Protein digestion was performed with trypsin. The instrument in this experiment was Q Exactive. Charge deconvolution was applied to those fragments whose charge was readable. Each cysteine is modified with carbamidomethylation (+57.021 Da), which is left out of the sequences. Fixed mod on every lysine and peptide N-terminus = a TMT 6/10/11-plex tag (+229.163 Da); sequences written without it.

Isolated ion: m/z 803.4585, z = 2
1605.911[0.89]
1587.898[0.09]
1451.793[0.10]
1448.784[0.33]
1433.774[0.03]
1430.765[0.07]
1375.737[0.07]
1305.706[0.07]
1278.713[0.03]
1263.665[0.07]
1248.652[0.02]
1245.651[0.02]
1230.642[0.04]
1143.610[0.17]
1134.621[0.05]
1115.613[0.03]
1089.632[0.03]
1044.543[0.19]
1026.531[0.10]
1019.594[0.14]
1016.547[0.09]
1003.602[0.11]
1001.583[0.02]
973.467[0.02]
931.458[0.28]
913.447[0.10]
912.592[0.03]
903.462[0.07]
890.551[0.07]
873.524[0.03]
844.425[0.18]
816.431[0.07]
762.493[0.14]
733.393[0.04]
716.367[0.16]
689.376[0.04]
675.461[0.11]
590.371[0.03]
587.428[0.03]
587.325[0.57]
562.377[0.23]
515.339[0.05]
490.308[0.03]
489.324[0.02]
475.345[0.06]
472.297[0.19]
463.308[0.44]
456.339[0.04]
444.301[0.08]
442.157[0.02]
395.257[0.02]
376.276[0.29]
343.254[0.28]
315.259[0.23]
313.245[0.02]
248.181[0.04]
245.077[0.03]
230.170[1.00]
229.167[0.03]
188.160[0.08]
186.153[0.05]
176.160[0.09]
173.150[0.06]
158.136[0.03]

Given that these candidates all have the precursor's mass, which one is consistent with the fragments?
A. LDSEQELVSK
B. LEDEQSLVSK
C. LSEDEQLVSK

Which one? B, LEDEQSLVSK. b and y ions matched to peaks: 10 for A, 18 for B and 10 for C.

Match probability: 0.99
Labelled peaks: 230.170: intact tag; 245.077: int(ED); 315.259: a1; 343.254: b1; 376.276: y1; 444.301: a2; 463.308: y2; 472.297: b2; 562.377: y3; 587.325: b3; 675.461: y4; 716.367: b4; 762.493: y5; 816.431: a5; 844.425: b5; 873.524: y6-NH3; 890.551: y6; 903.462: a6; 913.447: b6-H2O; 931.458: b6; 1001.583: y7-H2O; 1016.547: a7; 1019.594: y7; 1026.531: b7-H2O; 1044.543: b7; 1115.613: a8; 1134.621: y8; 1143.610: b8; 1230.642: b9; 1245.651: y9-H2O; 1263.665: y9; 1605.911: precursor